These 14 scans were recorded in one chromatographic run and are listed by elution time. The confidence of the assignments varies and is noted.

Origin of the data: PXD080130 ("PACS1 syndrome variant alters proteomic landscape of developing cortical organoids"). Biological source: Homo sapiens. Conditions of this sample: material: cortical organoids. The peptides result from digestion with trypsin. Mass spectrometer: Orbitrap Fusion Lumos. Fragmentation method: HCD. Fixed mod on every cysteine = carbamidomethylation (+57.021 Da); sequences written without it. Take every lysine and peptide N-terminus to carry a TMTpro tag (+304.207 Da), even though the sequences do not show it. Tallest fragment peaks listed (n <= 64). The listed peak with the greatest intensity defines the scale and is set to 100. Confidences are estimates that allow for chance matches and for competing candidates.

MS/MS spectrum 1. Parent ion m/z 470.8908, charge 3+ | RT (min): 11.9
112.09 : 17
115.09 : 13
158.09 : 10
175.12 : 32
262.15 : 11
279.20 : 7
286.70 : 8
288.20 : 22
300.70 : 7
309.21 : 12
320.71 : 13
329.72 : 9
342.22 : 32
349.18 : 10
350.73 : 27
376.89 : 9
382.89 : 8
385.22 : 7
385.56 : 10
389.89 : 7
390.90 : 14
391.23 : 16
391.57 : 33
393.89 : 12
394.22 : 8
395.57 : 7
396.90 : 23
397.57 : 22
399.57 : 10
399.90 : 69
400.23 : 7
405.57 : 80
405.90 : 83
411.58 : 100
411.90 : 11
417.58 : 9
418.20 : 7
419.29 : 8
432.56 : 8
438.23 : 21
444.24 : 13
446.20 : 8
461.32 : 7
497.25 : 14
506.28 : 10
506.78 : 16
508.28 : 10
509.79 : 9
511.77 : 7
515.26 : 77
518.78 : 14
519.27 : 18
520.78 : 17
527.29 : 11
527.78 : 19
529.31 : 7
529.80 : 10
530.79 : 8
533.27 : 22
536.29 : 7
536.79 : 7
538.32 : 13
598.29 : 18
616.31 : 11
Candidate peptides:
1. RRT[Phospho]PS[Phospho]SSR 0.90
2. RRT[Phospho]PSS[Phospho]SR 0.10
The peaks do not settle the modification site.
Peak assignments (first sequence):
112.09  Imm-R-NH3
158.09  y1-NH3
175.12  y1
262.15  y2
300.70  b2-NH3^2
309.21  b2^2
349.18  y3
350.73  b3-H3PO4^2
418.20  y4-H3PO4
438.23  parent-H3PO4^3
461.32  b1
515.26  y5-H3PO4

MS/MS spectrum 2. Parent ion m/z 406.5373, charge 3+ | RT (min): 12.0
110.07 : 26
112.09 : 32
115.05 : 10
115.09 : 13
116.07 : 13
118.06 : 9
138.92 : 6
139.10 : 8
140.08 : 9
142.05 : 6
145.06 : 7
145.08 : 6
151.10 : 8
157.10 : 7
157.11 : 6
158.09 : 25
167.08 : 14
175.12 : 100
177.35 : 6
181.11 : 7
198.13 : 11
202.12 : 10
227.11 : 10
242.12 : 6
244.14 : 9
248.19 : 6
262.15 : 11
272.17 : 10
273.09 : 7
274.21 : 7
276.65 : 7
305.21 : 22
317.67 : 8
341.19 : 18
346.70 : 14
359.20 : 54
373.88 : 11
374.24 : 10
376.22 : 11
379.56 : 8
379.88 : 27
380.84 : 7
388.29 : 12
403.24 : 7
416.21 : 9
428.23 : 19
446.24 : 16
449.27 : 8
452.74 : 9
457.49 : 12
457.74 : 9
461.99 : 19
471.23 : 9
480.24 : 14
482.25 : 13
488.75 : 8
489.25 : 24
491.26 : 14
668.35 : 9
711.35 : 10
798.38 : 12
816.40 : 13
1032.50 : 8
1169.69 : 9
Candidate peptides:
1. SGSRS[Phospho]PSR 0.80
2. SGS[Phospho]RSPSR 0.10
3. SGSRSPS[Phospho]R 0.05
The peaks do not settle the modification site.
Peak assignments (first sequence):
112.09  Imm-R-NH3
157.11  y1-H2O
158.09  y1-NH3
175.12  y1
244.14  y2-H2O
262.15  y2
305.21  cleaved tag
341.19  y3-H2O
346.70  b4^2
359.20  y3
373.88  parent-H3PO4^3
428.23  y4-H3PO4
449.27  b2

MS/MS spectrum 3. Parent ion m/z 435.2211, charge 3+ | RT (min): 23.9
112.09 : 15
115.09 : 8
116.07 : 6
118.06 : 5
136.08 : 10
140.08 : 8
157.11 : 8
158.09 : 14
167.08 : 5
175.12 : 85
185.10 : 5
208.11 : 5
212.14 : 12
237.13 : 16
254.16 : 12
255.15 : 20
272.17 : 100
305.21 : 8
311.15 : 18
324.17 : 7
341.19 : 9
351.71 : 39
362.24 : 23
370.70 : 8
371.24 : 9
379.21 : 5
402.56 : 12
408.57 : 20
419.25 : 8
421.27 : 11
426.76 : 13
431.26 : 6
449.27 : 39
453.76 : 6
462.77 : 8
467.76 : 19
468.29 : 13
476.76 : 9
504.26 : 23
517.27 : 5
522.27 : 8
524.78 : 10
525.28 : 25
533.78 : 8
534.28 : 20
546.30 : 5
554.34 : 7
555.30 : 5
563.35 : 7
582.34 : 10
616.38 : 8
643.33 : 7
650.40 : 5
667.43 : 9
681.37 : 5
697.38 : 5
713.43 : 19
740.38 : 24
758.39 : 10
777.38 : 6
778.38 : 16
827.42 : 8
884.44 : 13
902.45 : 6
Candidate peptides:
1. GSPRYS[Phospho]PR 0.99
Peak assignments:
112.09  Imm-R-NH3
136.08  Imm-Y
157.11  y1-H2O
158.09  y1-NH3
175.12  y1
254.16  y2-H2O
255.15  y2-NH3
272.17  y2
305.21  cleaved tag
341.19  y3-H3PO4
351.71  b4^2
362.24  b1
379.21  y6-H3PO4^2
402.56  parent-H3PO4^3
421.27  a2
431.26  b2-H2O
449.27  b2
467.76  b6-H3PO4^2
504.26  y4-H3PO4

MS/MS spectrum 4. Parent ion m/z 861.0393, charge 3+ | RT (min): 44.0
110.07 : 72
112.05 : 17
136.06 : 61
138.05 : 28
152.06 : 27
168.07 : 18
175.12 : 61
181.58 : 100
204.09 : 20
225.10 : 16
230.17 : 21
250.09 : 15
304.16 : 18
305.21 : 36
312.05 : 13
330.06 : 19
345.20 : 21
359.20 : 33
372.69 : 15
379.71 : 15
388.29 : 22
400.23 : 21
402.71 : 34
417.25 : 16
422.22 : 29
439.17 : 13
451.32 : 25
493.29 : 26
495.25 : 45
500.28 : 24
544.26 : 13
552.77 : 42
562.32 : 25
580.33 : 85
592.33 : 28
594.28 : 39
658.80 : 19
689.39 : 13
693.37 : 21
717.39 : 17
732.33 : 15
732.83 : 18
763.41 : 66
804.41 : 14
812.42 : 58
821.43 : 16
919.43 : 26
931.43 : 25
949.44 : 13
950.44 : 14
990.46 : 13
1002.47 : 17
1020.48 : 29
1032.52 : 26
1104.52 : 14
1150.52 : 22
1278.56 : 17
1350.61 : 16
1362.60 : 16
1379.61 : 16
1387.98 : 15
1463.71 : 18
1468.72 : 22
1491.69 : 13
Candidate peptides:
1. STSHSGQDTEEAGSSMST[Phospho]LER 0.70
2. STSHSGQDTEEAGSS[Phospho]MSTLER 0.10
3. STSHSGQDTEEAGS[Phospho]SMSTLER 0.10
4. STSHSGQDTEEAGSSMS[Phospho]TLER 0.05
The peaks do not settle the modification site.
Peak assignments (first sequence):
110.07  Imm-H
175.12  y1
225.10  int(SH)
304.16  y2
305.21  cleaved tag
359.20  b4^2
402.71  b5^2
417.25  y3
422.22  b6-H2O^2
493.29  b2
495.25  b7^2
500.28  y4-H3PO4
552.77  b8^2
562.32  b3-H2O
580.33  b3
594.28  b9-H2O^2
658.80  b10-H2O^2
689.39  a4
717.39  b4
732.33  b11^2
732.83  b11^2 13C
804.41  b5
949.44  y9-H3PO4
950.44  y9-H3PO4 13C
1020.48  y10-H3PO4
1104.52  b8
1278.56  y12-H3PO4
1379.61  y13-H3PO4

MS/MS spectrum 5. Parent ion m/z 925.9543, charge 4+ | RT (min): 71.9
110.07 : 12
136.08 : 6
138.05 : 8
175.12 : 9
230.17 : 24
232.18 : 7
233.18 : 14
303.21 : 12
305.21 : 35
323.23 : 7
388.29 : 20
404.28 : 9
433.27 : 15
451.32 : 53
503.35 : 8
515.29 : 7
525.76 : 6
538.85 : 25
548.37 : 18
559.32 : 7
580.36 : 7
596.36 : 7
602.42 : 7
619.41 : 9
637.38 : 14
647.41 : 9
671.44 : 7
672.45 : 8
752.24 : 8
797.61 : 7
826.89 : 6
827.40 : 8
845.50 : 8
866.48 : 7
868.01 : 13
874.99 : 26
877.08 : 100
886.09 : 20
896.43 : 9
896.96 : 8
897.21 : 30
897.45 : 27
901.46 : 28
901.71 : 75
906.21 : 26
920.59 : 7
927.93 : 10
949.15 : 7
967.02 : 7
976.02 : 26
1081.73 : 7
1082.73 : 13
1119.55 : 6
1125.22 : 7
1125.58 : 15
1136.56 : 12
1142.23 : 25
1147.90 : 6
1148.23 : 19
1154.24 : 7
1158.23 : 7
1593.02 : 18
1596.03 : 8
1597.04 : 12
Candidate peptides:
1. QGS[Phospho]AESYTSRPSDSDVSLEEDREALRK 0.80
2. other 0.20
Peak assignments:
136.08  Imm-Y
305.21  cleaved tag
433.27  b1
451.32  y1
538.85  y6^2
559.32  b3-H3PO4
596.36  y7^2
826.89  b13-H3PO4^2
827.40  b13-H3PO4^2 13C
866.48  y12-NH3^2
874.99  y12^2
901.46  parent-H3PO4^4
901.71  parent-H3PO4^4 13C
920.59  y5
927.93  b15-H3PO4^2
967.02  y14-H2O^2
976.02  y14^2
1125.58  y17^2

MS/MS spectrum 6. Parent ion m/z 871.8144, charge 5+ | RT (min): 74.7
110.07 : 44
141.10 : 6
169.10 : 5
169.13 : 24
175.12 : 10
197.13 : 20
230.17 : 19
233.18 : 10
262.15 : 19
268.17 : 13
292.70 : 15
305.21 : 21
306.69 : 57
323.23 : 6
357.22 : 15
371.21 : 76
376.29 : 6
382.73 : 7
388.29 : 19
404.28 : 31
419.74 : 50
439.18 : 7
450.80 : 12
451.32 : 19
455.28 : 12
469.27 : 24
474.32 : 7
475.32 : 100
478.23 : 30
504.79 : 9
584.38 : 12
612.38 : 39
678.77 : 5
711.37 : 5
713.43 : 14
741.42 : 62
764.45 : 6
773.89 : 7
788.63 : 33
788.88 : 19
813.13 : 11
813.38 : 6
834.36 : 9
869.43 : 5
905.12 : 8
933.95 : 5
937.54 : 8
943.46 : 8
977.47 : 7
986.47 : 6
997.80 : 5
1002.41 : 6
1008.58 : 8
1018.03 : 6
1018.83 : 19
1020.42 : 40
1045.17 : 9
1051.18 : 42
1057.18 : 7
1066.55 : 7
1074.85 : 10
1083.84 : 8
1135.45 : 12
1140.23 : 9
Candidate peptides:
1. VAHEPVAPPEDKES[Phospho]ESEAKVDGETAS[Phospho]DSESR 0.45
2. VAHEPVAPPEDKES[Phospho]ESEAKVDGET[Phospho]ASDSESR 0.25
3. VAHEPVAPPEDKESES[Phospho]EAKVDGETAS[Phospho]DSESR 0.15
4. VAHEPVAPPEDKESES[Phospho]EAKVDGET[Phospho]ASDSESR 0.10
The peaks do not settle the modification site.
Peak assignments (first sequence):
110.07  Imm-H
141.10  int(AP-CO)
169.10  int(AP)
169.13  int(PV-CO)
175.12  y1
197.13  int(PV)
262.15  y2
268.17  int(PVA)
305.21  cleaved tag
306.69  b3^2
371.21  b4^2
376.29  a1
404.28  b1
419.74  b5^2
439.18  int(PPED)
469.27  b6^2
475.32  b2
478.23  y4
504.79  b7^2
584.38  a3
612.38  b3
713.43  a4
741.42  b4
834.36  y8-H3PO4
869.43  y14-H3PO4^2
933.95  y15-H3PO4^2
937.54  b6
977.47  y16-H3PO4^2
1008.58  b7
1020.42  y10-H3PO4
1135.45  y11-H3PO4

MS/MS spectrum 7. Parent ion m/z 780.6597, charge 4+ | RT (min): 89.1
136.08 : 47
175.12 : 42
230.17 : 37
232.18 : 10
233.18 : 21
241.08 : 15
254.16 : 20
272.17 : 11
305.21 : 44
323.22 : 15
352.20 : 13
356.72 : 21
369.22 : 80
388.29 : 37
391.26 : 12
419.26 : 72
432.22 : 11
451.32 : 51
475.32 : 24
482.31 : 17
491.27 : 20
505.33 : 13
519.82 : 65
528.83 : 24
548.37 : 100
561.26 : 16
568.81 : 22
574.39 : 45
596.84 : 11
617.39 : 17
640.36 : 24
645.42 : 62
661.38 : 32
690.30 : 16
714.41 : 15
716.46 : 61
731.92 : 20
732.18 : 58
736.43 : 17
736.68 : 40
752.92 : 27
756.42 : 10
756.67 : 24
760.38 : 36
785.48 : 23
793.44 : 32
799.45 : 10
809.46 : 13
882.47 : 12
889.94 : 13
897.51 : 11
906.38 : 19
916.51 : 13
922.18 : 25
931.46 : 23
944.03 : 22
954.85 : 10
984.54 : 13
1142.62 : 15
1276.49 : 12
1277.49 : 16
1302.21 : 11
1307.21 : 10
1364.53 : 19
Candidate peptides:
1. TVSS[Phospho]PPTSPRPGSAATVSASTSNIIPPR 0.70
2. TVS[Phospho]SPPTSPRPGSAATVSASTSNIIPPR 0.15
3. other 0.15
The peaks do not settle the modification site.
Peak assignments (first sequence):
175.12  y1
254.16  y2-H2O
272.17  y2
305.21  cleaved tag
352.20  y3-NH3
369.22  y3
482.31  y4
505.33  b2
661.38  b4-H3PO4
897.51  y8
931.46  b16-NH3^2
984.54  y9
1142.62  y11

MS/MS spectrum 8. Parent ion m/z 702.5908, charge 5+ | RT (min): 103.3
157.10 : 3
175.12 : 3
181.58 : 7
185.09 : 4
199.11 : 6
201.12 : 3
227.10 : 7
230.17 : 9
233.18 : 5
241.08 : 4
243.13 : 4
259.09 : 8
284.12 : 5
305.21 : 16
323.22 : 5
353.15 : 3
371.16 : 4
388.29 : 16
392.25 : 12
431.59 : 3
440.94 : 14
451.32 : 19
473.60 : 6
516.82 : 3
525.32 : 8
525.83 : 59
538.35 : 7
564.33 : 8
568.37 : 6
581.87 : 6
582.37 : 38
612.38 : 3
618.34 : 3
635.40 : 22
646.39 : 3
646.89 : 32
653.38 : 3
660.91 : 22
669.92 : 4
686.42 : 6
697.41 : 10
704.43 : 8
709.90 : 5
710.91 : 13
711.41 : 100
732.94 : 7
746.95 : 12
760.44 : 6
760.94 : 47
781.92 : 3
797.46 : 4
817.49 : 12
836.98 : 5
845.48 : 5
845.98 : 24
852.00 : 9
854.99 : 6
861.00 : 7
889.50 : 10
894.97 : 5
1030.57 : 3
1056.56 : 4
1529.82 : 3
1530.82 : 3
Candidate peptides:
1. SPEKIEEVLSPEGSPSKS[Phospho]PSK 0.90
2. SPEKIEEVLSPEGSPS[Phospho]KSPSK 0.10
The peaks do not settle the modification site.
Peak assignments (first sequence):
157.10  int(SP-CO)
185.09  int(SP)
199.11  int(PE-CO)
201.12  int(LS)
227.10  int(PE)
241.08  int(EE-H2O)
243.13  int(IE)
259.09  int(EE)
284.12  int(PEG)
305.21  cleaved tag
371.16  int(SPEG)
392.25  b1
451.32  y1
473.60  y7^3
516.82  b4-H2O^2
525.83  b4^2
538.35  y2
582.37  b5^2
612.38  y6-H3PO4^2
618.34  b3
635.40  y3
646.89  b6^2
660.91  y7-H3PO4^2
704.43  y4-H3PO4
709.90  y7^2
711.41  b7^2
732.94  y9-H3PO4^2
760.94  b8^2
781.92  y9^2
797.46  y10-H3PO4^2
817.49  b9^2
845.98  y11-H3PO4^2
852.00  b10-H2O^2
861.00  b10^2
889.50  y12-H3PO4^2
894.97  y11^2
1030.57  int(PEKIEE)
1529.82  b20^2

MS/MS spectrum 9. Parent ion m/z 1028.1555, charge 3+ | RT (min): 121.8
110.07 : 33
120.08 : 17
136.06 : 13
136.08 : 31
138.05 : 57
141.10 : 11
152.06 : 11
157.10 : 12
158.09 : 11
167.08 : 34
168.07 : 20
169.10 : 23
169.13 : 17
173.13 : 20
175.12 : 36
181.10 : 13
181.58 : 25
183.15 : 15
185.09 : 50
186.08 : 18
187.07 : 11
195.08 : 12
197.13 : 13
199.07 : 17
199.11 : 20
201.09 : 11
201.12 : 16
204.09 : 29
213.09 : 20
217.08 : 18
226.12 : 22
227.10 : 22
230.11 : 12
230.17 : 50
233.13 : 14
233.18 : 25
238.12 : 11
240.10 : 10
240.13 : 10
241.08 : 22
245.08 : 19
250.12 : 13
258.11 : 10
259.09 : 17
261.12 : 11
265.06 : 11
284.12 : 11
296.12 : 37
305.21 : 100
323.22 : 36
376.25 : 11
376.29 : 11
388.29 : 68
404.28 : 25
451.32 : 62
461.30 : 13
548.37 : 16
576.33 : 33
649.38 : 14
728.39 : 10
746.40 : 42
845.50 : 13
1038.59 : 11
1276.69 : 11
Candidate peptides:
1. VGDST[Phospho]PVSEKPVSAAVDANASES[Phospho]P 0.35
2. VGDST[Phospho]PVS[Phospho]EKPVSAAVDANASESP 0.10
3. VGDSTPVS[Phospho]EKPVSAAVDANASES[Phospho]P 0.05
4. other 0.50
The peaks do not settle the modification site.
Peak assignments (first sequence):
185.09  y2-H3PO4
265.06  y2-H2O
305.21  cleaved tag
376.29  a1
404.28  b1
461.30  b2
576.33  b3
746.40  b5-H3PO4

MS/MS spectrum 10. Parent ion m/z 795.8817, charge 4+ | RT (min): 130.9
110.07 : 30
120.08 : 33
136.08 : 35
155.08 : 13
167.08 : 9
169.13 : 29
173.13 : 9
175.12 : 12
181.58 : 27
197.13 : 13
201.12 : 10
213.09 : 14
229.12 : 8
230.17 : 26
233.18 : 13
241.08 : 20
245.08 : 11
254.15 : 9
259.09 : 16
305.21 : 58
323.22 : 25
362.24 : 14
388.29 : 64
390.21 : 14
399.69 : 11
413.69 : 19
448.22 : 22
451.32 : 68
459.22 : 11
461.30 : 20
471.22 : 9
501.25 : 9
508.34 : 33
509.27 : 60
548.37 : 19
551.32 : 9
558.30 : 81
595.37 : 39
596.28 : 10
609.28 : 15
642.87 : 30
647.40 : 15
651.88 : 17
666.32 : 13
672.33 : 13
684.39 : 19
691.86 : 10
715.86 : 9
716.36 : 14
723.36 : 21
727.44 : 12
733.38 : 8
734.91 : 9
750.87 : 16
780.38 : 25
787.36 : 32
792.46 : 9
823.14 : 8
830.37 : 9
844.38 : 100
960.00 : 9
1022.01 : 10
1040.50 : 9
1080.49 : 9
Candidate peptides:
1. GM[Oxidation]YDGPVFDLTTT[Phospho]PKGGT[Phospho]PAGSAR 0.85
2. other 0.15
Peak assignments:
120.08  Imm-F
136.08  Imm-Y
175.12  y1
254.15  int(GPV)
305.21  cleaved tag
362.24  b1
390.21  y4
459.22  int(PVFD)
509.27  b2
558.30  y6
642.87  y11-H3PO4^2
672.33  b3
691.86  y11^2
723.36  b4-CH4SO
733.38  y12-H3PO4^2
780.38  b5-CH4SO
787.36  b4
844.38  b5
1022.01  y17-H3PO4^2
1040.50  b7

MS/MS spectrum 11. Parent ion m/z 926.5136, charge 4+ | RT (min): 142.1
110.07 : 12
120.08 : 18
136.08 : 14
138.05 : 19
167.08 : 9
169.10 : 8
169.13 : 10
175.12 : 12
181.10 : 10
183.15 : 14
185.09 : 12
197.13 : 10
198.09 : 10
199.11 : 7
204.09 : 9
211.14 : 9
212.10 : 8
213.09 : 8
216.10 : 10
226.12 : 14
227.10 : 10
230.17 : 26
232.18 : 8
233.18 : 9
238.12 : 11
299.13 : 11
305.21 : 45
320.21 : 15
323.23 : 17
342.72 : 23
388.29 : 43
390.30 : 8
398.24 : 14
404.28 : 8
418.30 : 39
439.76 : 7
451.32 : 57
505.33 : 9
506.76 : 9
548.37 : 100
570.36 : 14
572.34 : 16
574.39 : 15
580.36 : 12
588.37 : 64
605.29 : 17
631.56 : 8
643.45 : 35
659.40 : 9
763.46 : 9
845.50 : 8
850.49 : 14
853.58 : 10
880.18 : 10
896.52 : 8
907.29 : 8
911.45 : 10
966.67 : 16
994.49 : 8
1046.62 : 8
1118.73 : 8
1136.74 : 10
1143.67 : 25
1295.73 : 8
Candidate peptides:
1. IST[Phospho]PQTNT[Phospho]VPIKPLISTPPVSSQPK 0.55
2. IST[Phospho]PQT[Phospho]NTVPIKPLISTPPVSSQPK 0.25
3. IST[Phospho]PQTNTVPIKPLIST[Phospho]PPVSSQPK 0.05
4. other 0.15
The peaks do not settle the modification site.
Peak assignments (first sequence):
305.21  cleaved tag
390.30  a1
418.30  b1
451.32  y1
505.33  b2
548.37  y2
572.34  y8^2
588.37  b3-H3PO4
643.45  int(PIK)
659.40  y3-NH3
763.46  y4
850.49  y5
853.58  int(PIKPL)
911.45  b5
966.67  int(PIKPLI)
994.49  b6-H2O
1046.62  y7
1143.67  y8

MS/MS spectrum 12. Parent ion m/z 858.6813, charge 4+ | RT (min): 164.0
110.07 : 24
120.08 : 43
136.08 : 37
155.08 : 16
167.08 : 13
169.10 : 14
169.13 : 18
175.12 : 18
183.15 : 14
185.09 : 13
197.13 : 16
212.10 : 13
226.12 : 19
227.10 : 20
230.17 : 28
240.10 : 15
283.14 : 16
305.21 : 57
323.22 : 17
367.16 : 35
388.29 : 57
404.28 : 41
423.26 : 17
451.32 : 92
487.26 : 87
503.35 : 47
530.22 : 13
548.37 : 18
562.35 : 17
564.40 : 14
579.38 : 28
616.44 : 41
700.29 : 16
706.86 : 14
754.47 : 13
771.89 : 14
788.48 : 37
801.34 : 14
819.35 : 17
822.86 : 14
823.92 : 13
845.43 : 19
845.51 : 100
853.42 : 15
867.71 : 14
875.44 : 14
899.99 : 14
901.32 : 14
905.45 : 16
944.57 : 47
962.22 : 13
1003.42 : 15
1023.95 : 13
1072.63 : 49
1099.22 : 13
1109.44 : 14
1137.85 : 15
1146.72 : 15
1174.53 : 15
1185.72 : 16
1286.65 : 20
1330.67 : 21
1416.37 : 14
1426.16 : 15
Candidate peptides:
1. VVLGDGVQLPPGDYSTTPGGTLFSTT[Phospho]PGGTR 0.50
2. VVLGDGVQLPPGDYSTTPGGTLFST[Phospho]TPGGTR 0.20
3. VVLGDGVQLPPGDYSTTPGGTLFS[Phospho]TTPGGTR 0.20
The peaks do not settle the modification site.
Peak assignments (first sequence):
120.08  Imm-F
136.08  Imm-Y
175.12  y1
212.10  int(PGG)
305.21  cleaved tag
367.16  int(PPGD)
404.28  b1
487.26  y5
503.35  b2
530.22  int(PPGDY)
616.44  b3
788.48  b5
845.51  b6
905.45  y9-H3PO4
944.57  b7
1003.42  y9
1072.63  b8
1185.72  b9
1330.67  y14-H3PO4

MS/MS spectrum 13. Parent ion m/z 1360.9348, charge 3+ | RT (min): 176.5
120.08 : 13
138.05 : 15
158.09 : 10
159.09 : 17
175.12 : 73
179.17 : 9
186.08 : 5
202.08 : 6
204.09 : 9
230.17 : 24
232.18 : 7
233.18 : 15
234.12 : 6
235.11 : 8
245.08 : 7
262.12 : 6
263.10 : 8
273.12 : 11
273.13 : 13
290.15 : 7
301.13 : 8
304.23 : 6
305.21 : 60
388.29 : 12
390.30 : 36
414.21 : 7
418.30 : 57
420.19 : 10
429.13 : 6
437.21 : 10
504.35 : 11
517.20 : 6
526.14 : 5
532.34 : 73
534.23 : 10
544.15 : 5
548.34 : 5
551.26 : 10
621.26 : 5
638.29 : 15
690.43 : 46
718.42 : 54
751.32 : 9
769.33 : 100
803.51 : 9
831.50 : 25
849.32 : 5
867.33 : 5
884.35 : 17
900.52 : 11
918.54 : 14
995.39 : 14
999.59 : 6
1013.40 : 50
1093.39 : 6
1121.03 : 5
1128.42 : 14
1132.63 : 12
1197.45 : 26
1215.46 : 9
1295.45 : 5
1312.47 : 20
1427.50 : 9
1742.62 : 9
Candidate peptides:
1. LNWLSVDFNNWKDWEDDS[Phospho]DEDMSNFDR 0.99
Peak assignments:
120.08  Imm-F
158.09  y1-NH3
159.09  Imm-W
175.12  y1
202.08  int(SN)
234.12  int(FN-CO)
235.11  int(DF-CO)
245.08  int(ED)
262.12  int(FN)
263.10  int(DF)
273.12  y2-NH3
273.13  int(NW-CO)
290.15  y2
301.13  int(NW)
305.21  cleaved tag
390.30  a1
414.21  int(NWL)
418.30  b1
420.19  y3-NH3
437.21  y3
504.35  a2
532.34  b2
534.23  y4-NH3
548.34  int(KD)
551.26  y4
621.26  y5-NH3
638.29  y5
690.43  a3
718.42  b3
751.32  y6-H2O
769.33  y6
803.51  a4
831.50  b4
867.33  y7-NH3
884.35  y7
900.52  b5-H2O
918.54  b5
995.39  y8-H2O
999.59  b6-H2O
1013.40  y8
1128.42  y9
1132.63  b7
1197.45  y10-H3PO4
1312.47  y11-H3PO4
1427.50  y12-H3PO4
1742.62  y14-H3PO4

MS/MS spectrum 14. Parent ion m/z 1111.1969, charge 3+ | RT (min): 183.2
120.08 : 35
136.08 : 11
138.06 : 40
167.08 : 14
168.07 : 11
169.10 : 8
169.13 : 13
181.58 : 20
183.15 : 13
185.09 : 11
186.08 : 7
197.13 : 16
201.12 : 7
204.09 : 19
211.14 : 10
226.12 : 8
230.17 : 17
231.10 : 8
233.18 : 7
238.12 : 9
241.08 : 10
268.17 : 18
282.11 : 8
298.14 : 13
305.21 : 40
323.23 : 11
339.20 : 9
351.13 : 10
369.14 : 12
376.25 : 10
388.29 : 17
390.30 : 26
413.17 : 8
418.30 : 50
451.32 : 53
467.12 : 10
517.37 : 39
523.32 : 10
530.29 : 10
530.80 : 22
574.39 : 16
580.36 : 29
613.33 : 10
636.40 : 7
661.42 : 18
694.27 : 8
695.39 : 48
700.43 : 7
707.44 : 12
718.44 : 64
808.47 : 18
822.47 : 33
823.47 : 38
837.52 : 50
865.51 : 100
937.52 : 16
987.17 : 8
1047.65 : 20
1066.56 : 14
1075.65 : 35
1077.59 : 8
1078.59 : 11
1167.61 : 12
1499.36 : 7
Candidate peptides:
1. LVGSGFPLPSS[Phospho]DLDDS[Phospho]LTEEIDEK 0.30
2. LVGSGFPLPS[Phospho]SDLDDS[Phospho]LTEEIDEK 0.30
3. LVGSGFPLPS[Phospho]S[Phospho]DLDDSLTEEIDEK 0.30
The peaks do not settle the modification site.
Peak assignments (first sequence):
120.08  Imm-F
167.08  int(PS-H2O)
183.15  int(PL-CO)
185.09  int(PS)
211.14  int(PL)
231.10  int(TE)
305.21  cleaved tag
390.30  a1
418.30  b1
451.32  y1
467.12  int(PSS[Phospho]D)
517.37  b2
574.39  b3
580.36  y2
661.42  b4
695.39  y3
700.43  b5-H2O
718.44  b5
808.47  y4
837.52  a6
865.51  b6
937.52  y5
1047.65  a8
1066.56  y6
1075.65  b8
1167.61  y7